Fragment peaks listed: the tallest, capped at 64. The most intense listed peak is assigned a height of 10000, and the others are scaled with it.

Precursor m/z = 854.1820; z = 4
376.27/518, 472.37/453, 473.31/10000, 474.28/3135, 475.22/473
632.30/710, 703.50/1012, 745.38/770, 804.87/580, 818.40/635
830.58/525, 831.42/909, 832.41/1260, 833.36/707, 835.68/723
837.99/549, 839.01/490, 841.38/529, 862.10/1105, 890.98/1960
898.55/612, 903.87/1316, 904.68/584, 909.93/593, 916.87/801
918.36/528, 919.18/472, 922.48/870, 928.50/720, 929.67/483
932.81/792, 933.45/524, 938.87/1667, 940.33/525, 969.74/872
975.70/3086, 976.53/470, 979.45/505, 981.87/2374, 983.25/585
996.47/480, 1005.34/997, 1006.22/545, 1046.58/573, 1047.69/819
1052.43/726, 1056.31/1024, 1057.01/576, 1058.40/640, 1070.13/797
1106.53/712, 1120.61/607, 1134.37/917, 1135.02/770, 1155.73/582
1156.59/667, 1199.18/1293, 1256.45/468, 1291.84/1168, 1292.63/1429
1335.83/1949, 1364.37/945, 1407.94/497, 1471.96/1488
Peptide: IEEFLAQFQSLDETK(tmt)EEEDASGSQPK(tmt), strong
Monoisotopic mass: 3412.6928 Da
Mass error: +1.8 ppm
Backbone bonds with an ion: 9 of 25
Source protein: Origin recognition complex subunit 3 (ORC3, Q9UBD5)
Residues: 494-519
Organism: Homo sapiens
Measured neutral mass: 3412.699 Da
Order taken from the database: I1-L5, A6-Q7, F8-Q9, S10-K15, E18-A20, G22-Q24
Fragment assignments:
376.27	y1
473.31	y2
474.28	y2+i
632.30	b5
745.38	y5
831.42	b7
832.41	y6
833.36	y6+i
862.10	y19(3+)
1005.34	b15(2+)
1106.53	b9
1134.37	b17(2+)
1291.84	b20(2+)
1292.63	y19(2+)

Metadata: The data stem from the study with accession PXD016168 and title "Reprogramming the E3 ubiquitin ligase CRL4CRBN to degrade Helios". The sample originates from Homo sapiens. Recorded for this sample: run type: fraction series; strain: Jurkat; material: cells; health: T-cell acute lymphoblastic leukemia cell line; time: 4 hours; tmt channels: vehicle (DMSO) x3, ALV1 1 µM, ALV2 1 µM; fraction: 5. Proteolytic enzyme: trypsin. Acquired on Orbitrap Fusion Lumos with CID. The fragment scans are low resolution (about ±0.5 m/z).